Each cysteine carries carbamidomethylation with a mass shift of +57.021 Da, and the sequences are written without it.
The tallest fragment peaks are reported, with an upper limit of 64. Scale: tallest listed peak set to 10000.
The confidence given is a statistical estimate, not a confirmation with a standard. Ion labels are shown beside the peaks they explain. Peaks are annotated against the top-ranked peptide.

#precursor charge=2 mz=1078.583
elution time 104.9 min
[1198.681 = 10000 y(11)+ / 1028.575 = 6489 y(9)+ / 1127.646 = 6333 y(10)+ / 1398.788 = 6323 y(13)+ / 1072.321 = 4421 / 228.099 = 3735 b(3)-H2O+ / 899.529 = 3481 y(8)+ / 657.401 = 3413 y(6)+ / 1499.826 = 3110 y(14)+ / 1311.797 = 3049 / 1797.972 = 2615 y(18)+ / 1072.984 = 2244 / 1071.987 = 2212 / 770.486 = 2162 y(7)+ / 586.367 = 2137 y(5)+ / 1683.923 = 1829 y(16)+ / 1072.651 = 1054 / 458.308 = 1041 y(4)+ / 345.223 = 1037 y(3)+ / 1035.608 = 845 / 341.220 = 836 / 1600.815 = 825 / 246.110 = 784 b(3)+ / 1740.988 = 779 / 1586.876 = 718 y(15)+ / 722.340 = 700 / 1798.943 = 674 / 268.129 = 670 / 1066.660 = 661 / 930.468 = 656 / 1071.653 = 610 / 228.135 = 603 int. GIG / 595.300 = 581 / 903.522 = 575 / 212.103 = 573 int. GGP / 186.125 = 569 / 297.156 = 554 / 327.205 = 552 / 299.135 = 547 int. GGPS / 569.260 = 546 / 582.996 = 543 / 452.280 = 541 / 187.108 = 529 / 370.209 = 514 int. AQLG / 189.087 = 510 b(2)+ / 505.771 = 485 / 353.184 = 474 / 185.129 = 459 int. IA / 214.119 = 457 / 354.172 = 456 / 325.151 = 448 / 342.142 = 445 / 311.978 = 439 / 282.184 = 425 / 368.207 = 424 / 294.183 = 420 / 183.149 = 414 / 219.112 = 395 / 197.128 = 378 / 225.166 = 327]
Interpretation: STGIGGPSTSIAVEELAQLGIR - firm, 99%
Backbone bonds with an ion: 16 of 21; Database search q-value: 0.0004; Observed mass: 2155.151 Da; Cleavage: one end was not made by the enzyme

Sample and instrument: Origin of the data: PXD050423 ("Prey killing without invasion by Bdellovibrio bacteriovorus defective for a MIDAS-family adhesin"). The peptides come from proteins digested with trypsin. Spectra were acquired by HCD fragmentation; the instrument was Q Exactive.